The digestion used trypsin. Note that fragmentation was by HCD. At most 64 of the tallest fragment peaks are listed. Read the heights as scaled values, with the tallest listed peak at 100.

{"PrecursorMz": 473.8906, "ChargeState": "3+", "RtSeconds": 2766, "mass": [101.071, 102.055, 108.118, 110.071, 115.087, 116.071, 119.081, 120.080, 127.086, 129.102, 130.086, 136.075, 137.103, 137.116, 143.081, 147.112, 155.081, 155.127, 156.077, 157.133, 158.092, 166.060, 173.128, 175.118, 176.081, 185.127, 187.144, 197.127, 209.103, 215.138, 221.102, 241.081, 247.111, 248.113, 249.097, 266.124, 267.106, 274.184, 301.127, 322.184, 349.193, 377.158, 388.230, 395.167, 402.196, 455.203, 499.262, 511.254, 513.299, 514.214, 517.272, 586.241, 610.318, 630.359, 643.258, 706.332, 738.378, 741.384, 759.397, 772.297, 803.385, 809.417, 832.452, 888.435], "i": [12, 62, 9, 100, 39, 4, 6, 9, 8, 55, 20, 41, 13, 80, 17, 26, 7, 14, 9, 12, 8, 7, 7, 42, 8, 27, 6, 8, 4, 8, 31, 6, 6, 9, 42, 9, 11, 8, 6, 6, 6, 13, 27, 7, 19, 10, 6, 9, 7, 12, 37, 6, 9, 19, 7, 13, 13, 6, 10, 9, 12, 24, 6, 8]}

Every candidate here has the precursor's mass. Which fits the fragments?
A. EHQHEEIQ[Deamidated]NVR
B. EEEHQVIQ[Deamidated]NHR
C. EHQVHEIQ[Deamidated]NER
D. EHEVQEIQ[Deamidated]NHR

Choose A, EHQHEEIQ[Deamidated]NVR. b and y ions with a match: 9 for A, 1 for B, 3 for C and 3 for D.

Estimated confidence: near certain, 98%
Explained peaks: 110.071 (imm H) | 102.055 (a1) | 175.118 (y1) | 249.097 (b2-H2O) | 517.272 (y4) | 388.230 (y3) | 630.359 (y5) | 377.158 (b3-H2O) | 101.071 (imm Q) | 514.214 (b4-H2O) | 267.106 (b2) | 759.397 (y6) | 772.297 (b6-H2O) | 888.435 (y7) | 158.092 (y1-NH3) | 274.184 (y2) | 395.167 (b3) | 643.258 (b5-H2O) | 499.262 (y4-H2O) | 741.384 (y6-H2O)